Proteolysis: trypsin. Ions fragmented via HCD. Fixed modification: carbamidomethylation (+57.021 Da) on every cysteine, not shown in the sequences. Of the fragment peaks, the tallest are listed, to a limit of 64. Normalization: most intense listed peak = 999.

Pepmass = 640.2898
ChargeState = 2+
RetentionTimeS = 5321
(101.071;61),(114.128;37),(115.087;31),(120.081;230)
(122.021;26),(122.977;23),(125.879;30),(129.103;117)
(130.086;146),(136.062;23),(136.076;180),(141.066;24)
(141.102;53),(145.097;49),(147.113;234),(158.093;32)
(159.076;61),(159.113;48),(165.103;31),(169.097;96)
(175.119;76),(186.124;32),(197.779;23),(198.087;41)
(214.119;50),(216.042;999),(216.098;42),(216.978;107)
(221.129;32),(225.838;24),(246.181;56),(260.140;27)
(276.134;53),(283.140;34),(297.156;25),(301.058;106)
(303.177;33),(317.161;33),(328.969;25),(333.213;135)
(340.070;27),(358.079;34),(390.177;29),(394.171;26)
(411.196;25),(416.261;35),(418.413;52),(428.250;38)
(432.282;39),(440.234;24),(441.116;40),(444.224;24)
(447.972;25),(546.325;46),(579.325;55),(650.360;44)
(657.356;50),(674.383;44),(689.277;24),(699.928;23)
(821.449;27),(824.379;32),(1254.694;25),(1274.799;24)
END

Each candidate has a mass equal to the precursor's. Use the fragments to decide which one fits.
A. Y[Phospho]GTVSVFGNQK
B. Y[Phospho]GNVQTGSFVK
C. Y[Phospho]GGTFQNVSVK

C fits best. Count of matched b and y ions: 3 for A, 3 for B and 9 for C.

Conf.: confident, 99%
Annotated peaks: 101.071 Q immonium, 120.081 F immonium, 129.103 y1-H2O, 130.086 y1-NH3, 136.076 Y immonium, 141.066 int GT-H2O, 147.113 y1, 159.076 int GT, 186.124 int NV-CO, 198.087 int GGT-H2O, 214.119 int NV, 216.042 a1, 216.098 int GGT, 246.181 y2, 276.134 int FQ, 301.058 b2, 333.213 y3, 340.070 b3-H2O, 358.079 b3, 390.177 int FQN, 432.282 y4, 441.116 b4-H2O, 546.325 y5, 657.356 y6-NH3, 674.383 y6, 821.449 y7